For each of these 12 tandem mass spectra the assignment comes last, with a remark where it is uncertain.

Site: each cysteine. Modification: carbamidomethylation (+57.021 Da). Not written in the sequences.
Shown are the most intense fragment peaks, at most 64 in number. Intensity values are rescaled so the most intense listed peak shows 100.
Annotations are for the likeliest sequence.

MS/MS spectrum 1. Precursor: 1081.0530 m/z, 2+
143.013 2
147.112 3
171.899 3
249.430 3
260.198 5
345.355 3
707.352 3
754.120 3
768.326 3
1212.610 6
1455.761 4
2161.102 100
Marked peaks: {"y1": 147.11, "y2": 260.20, "y7": 707.35, "b10": 1212.61, "parent": 2161.10}
Best candidate: LSELRNEQLELEDSSSALK (60%)

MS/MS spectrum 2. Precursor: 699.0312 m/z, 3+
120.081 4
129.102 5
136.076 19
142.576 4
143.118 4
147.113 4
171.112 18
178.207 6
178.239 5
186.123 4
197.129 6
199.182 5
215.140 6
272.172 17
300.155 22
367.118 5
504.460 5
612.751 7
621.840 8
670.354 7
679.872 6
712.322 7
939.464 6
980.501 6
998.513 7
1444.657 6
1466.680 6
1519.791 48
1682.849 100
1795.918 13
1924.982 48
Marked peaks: {"y2": 272.17, "y11++": 621.84, "y13": 1519.79, "y14": 1682.85, "y15": 1795.92, "y16": 1924.98, "y17++": 998.51, "b2": 171.11, "b3": 300.16, "y12-NH3++": 670.35, "a2": 143.12, "immonium Y": 136.08}
Best candidate: VAEIYYNSLATDEVVRPR (90%)

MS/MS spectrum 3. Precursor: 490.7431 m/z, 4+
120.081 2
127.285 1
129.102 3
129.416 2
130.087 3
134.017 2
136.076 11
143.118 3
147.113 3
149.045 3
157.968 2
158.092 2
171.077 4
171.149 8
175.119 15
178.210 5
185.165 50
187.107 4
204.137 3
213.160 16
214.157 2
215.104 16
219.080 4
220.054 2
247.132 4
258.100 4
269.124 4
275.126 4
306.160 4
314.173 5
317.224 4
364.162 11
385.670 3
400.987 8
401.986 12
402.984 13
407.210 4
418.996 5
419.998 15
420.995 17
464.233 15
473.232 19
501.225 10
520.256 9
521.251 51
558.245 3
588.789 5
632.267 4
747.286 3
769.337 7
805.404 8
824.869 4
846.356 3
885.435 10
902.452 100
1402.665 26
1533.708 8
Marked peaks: {"y1": 175.12, "y2": 306.16, "y3": 407.21, "y4": 464.23, "y5": 521.25, "y8": 805.40, "y9": 902.45, "y10++": 520.26, "y11++": 588.79, "y13": 1402.67, "y14": 1533.71, "y15++": 824.87, "b2": 213.16, "y1-NH3": 158.09, "y9-NH3": 885.44, "a2": 185.17, "internal VD-CO": 187.11, "internal VD": 215.10, "internal HH-CO": 247.13, "internal PGN": 269.12, "internal HH": 275.13, "internal VVD": 314.17, "internal PEH": 364.16, "internal PEHH": 501.23}
Best candidate: LVVDMPEHHPGNLGGTMR (99%)

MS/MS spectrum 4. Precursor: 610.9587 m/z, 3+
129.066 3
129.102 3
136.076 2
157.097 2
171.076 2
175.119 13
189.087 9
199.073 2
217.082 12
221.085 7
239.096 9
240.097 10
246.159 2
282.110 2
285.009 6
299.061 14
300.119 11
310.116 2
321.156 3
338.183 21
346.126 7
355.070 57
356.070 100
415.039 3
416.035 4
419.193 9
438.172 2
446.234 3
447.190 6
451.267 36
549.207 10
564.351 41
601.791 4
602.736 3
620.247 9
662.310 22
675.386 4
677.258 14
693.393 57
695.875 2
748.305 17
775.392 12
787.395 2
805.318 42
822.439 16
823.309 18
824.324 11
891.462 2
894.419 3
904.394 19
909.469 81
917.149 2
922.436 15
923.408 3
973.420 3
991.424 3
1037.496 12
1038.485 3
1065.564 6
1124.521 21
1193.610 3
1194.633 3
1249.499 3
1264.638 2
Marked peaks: {"y1": 175.12, "y2": 338.18, "y3": 451.27, "y4": 564.35, "y5": 693.39, "y6": 822.44, "y7": 909.47, "y9": 1065.56, "y11": 1193.61, "y12": 1264.64, "y15++": 787.40, "y2-NH3": 321.16, "y5-H2O": 675.39, "y7-H2O": 891.46, "y7-H2O++": 446.23, "b2-H2O": 240.10, "b5-H2O": 549.21, "b6-H2O": 620.25, "b7-H2O": 677.26, "b8-H2O": 748.31, "b9-H2O": 805.32, "b10-H2O": 904.39, "b11-H2O": 991.42, "b13-H2O": 1249.50, "internal AG": 129.07, "internal GV-CO": 129.10, "internal GV": 157.10, "internal SE-CO": 189.09, "internal SE-H2O": 199.07, "internal SE": 217.08, "internal GDH": 310.12, "internal SEE": 346.13, "internal QGDH": 438.17, "immonium Y": 136.08}
Best candidate: EQGDHAGAGVSEEILYR (99%)

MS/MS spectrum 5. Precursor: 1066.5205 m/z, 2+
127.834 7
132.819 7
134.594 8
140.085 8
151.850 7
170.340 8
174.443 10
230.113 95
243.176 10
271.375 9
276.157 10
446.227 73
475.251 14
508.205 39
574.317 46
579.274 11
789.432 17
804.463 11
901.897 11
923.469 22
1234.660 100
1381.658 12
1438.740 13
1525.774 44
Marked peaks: {"y4": 446.23, "y5": 574.32, "y7": 923.47, "y10": 1234.66, "y12": 1438.74, "y13": 1525.77, "b2": 230.11, "b4": 508.21, "internal PTIYWK": 789.43}
Best candidate: TQYDVSGFPTIYWKPSDK (90%)

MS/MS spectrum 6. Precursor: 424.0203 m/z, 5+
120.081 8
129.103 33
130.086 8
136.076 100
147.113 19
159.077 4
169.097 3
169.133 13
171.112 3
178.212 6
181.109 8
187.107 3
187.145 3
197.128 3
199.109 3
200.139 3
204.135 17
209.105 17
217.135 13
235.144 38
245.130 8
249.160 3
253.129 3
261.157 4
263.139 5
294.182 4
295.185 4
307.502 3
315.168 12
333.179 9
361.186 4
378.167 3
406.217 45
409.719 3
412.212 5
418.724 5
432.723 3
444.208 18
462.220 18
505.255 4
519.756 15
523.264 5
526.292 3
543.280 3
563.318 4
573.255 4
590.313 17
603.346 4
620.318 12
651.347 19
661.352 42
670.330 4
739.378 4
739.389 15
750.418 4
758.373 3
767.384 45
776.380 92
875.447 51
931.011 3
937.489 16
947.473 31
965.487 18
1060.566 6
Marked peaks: {"y1": 147.11, "y2": 204.14, "y3": 333.18, "y4": 462.22, "y5": 590.31, "y6": 661.35, "y7": 776.38, "y8": 875.45, "y9++": 519.76, "b2": 209.11, "b5": 523.26, "b6": 620.32, "b7": 767.38, "b8++": 432.72, "b9": 965.49, "y1-H2O": 129.10, "y1-NH3": 130.09, "y2-NH3": 187.11, "y3-H2O": 315.17, "y4-H2O": 444.21, "y7-H2O": 758.37, "b5-H2O": 505.26, "b5-H2O++": 253.13, "b9-H2O": 947.47, "b10-H2O": 1060.57, "a2": 181.11, "a7": 739.39, "a9": 937.49, "internal PT-CO": 171.11, "internal PT": 199.11, "internal AK": 200.14, "internal PF-CO": 217.14, "internal YV-CO": 235.14, "internal PF": 245.13, "internal YV": 263.14, "internal YVD": 378.17, "immonium F": 120.08, "immonium Y": 136.08}
Best candidate: HAGKEPFPTIYVDAKEEGK (99%)

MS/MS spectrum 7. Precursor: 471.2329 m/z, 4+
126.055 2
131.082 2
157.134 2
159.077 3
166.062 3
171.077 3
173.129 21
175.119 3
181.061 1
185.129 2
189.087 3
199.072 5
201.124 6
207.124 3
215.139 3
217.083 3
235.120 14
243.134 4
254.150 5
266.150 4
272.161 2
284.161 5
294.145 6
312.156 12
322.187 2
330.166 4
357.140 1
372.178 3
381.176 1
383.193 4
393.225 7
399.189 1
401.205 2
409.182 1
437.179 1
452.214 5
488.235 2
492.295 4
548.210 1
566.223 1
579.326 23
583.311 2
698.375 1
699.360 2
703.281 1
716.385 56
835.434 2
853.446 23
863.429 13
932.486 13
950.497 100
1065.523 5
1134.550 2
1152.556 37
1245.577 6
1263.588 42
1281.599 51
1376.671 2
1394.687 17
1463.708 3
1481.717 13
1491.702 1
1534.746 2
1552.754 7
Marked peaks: {"y1": 175.12, "y2": 322.19, "y3": 393.23, "y4": 492.30, "y5": 579.33, "y6": 716.39, "y7": 853.45, "y8": 950.50, "y9": 1065.52, "y10": 1152.56, "y11": 1281.60, "y12": 1394.69, "y13": 1481.72, "y14": 1552.75, "b2": 217.08, "b3": 330.17, "b4": 401.21, "b5": 488.24, "y6-H2O": 698.38, "y6-NH3": 699.36, "y7-H2O": 835.43, "y8-H2O": 932.49, "y10-H2O": 1134.55, "y11-H2O": 1263.59, "y12-H2O": 1376.67, "y13-H2O": 1463.71, "y14-H2O": 1534.75, "b2-H2O": 199.07, "b3-H2O": 312.16, "b4-H2O": 383.19, "b6-H2O": 583.31, "a2": 189.09, "internal AS-CO": 131.08, "internal IA-CO": 157.13, "internal AS": 159.08, "internal SI-CO": 173.13, "internal IA": 185.13, "internal SI": 201.12, "internal PH-CO": 207.12, "internal LE-CO": 215.14, "internal PH": 235.12, "internal LE": 243.13, "internal SIA-H2O": 254.15, "internal SIA": 272.16, "internal PHH": 372.18, "internal SDPH": 437.18}
Best candidate: ESIASLESDPHHSVAFR (99%)

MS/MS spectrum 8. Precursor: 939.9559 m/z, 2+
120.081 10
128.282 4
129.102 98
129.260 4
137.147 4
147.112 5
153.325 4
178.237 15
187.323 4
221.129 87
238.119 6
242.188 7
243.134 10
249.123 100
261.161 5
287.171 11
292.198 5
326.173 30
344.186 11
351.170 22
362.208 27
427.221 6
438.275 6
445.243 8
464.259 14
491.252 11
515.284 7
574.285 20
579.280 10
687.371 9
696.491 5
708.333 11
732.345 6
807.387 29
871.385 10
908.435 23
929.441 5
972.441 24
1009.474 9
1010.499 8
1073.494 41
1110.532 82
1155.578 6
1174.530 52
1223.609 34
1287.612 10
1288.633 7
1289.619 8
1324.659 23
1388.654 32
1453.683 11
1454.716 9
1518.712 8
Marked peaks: {"y1": 147.11, "y3": 351.17, "y4": 464.26, "y5": 579.28, "y6": 708.33, "y7": 871.39, "y8": 972.44, "y9": 1073.49, "y10": 1174.53, "y11": 1287.61, "y12": 1388.65, "b2": 249.12, "b3": 362.21, "b4": 491.25, "y1-H2O": 129.10, "y3-CH4SO": 287.17, "y5-CH4SO": 515.28, "y8-CH4SO": 908.44, "y10-CH4SO": 1110.53, "y11-CH4SO": 1223.61, "y12-CH4SO": 1324.66, "y14-NH3++": 807.39, "b5-H2O": 574.29, "b6-H2O": 687.37, "a2": 221.13, "internal IE": 243.13, "internal FI": 261.16, "immonium F": 120.08}
Best candidate: TFIETITTTYEDLGM[+15.9949]K (99%)

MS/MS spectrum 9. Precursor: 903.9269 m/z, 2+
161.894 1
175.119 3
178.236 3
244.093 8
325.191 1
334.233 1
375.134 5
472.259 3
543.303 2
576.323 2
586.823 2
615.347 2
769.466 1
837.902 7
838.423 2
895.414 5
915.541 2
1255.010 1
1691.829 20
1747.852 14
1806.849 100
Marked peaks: {"y1": 175.12, "y8": 915.54, "y10++": 586.82, "y14": 1691.83, "b2": 244.09, "b3": 375.13, "y4-NH3": 472.26, "y5-NH3": 543.30, "y7-NH3": 769.47, "y14-NH3++": 837.90, "parent-NH3++": 895.41, "parent": 1806.85}
Best candidate: DQMMEQEELIAGTRR (90%)

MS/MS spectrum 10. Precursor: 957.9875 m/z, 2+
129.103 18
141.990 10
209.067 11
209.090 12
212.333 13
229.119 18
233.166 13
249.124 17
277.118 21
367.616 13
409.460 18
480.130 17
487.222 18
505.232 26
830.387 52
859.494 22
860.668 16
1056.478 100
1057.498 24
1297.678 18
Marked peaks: {"y7": 830.39, "y9": 1056.48, "y11": 1297.68, "b2": 277.12, "b4": 505.23, "b7": 859.49, "y1-H2O": 129.10, "b4-H2O": 487.22, "a2": 249.12, "internal ID": 229.12}
Best candidate: EFIDIKIPEPEIDDNK (90%)

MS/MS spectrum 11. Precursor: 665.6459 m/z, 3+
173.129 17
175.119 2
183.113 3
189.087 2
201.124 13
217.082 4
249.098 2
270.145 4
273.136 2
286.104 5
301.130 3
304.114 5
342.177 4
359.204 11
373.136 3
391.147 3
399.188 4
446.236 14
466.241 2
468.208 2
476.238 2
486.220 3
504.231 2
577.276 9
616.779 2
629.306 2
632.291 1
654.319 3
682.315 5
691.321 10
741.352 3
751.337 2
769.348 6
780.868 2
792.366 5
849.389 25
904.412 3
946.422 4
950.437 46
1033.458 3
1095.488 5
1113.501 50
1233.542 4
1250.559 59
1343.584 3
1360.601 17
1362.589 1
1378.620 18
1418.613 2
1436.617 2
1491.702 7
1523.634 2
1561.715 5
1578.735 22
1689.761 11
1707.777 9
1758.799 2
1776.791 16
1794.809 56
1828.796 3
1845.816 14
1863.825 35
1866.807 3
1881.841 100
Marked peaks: {"y1": 175.12, "y3": 359.20, "y4": 446.24, "y5": 577.28, "y6": 691.32, "y7": 792.37, "y8": 849.39, "y9": 950.44, "y10": 1113.50, "y11": 1250.56, "y12": 1378.62, "y13": 1491.70, "y14": 1578.74, "y15": 1707.78, "y16": 1794.81, "y17": 1881.84, "b2": 201.12, "b5": 504.23, "y3-NH3": 342.18, "y10-H2O": 1095.49, "y11-NH3": 1233.54, "y11-H2O++": 616.78, "y12-H2O": 1360.60, "y14-NH3": 1561.72, "y14-H2O++": 780.87, "y15-H2O": 1689.76, "y16-H2O": 1776.79, "y17-H2O": 1863.83, "b2-H2O": 183.11, "b3-H2O": 270.15, "b4-H2O": 399.19, "b5-H2O": 486.22, "a2": 173.13, "a5": 476.24, "internal SE-CO": 189.09, "internal SE": 217.08, "internal HY-CO": 273.14, "internal SSE-H2O": 286.10, "internal HY": 301.13, "internal SSE": 304.11, "internal SSES": 391.15, "internal SLQH": 466.24}
Best candidate: ISSESLQHYTGTNMSPSR (99%)

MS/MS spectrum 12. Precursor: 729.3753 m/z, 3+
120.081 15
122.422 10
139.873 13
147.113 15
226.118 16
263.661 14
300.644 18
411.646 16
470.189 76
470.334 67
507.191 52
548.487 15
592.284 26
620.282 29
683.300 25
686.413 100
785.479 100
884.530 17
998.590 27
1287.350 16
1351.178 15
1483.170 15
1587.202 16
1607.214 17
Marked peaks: {"y1": 147.11, "y4": 470.33, "y6": 686.41, "y7": 785.48, "y9": 998.59, "b4": 507.19, "b5": 620.28, "a5": 592.28, "internal PQ": 226.12, "internal PQED": 470.19, "internal PQEDVN": 683.30}
Best candidate: LMDM[+15.9949]IPQEDVNVVSEPLIK (50%); else LM[+15.9949]DMIPQEDVNVVSEPLIK (40%)
The doubt is over which residue is modified.

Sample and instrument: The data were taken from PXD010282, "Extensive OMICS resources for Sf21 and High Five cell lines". Species listed for the study: Spodoptera frugiperda and Trichoplusia ni. The peptides come from proteins digested with trypsin. Multiply charged fragments may be listed at their singly charged m/z, since the data were charge-deconvoluted.